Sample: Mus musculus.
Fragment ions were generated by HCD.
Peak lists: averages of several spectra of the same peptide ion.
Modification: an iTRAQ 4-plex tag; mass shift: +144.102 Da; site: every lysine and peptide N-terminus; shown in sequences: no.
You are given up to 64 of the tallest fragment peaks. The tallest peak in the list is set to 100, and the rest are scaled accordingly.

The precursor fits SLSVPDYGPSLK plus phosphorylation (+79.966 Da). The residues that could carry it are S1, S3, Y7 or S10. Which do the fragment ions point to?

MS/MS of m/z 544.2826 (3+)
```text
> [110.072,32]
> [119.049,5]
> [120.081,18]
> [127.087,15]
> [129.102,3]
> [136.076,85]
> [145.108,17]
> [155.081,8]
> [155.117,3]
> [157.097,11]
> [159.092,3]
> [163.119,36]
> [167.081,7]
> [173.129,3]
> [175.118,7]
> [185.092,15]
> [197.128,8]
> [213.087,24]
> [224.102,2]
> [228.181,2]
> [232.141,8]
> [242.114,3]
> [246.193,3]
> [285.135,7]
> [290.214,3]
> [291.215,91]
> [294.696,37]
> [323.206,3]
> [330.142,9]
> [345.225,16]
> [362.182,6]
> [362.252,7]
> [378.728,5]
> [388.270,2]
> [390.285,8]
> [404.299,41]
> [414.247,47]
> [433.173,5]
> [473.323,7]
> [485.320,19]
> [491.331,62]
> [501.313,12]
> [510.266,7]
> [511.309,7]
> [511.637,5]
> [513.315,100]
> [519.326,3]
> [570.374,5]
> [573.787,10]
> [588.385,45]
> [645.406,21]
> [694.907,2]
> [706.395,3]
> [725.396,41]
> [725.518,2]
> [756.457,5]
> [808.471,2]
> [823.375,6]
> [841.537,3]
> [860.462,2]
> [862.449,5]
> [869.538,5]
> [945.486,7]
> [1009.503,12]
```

The fragment evidence, b(1) at 232.141 and b(2) at 345.225, agrees with S3 but not with S1. The fragment evidence, y(6) at 808.471 and b(6) at 823.375, agrees with S3 but not with Y7. Fits S3, not S10: y(4)^2+ at 294.696, y(3) at 491.331 and y(4) at 588.385. So it is S3: SLS[Phospho]VPDYGPSLK.

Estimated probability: 99%
What each peak is: int GP-28 (127.087); imm(Y) (136.076); tag ion (145.108); int GP (155.081); int PS-28 (157.097); int PS-18 (167.081); int PS (185.092); int VP (197.128); int PD (213.087); int GPS-18 (224.102); b(1) (232.141); int GPS (242.114); y(1) (291.215); y(4)^2+ (294.696); y(5)^2+ (323.206); b(2) (345.225); y(2) (404.299); b(3)-98 (414.247); int PDYG (433.173); y(3)-18 (473.323); y(3) (491.331); b(4)-98 (513.315); y(4)-18 (570.374); y(4) (588.385); y(5) (645.406); b(6)-98 (725.396); y(6) (808.471); b(6) (823.375); b(8)-98 (945.486)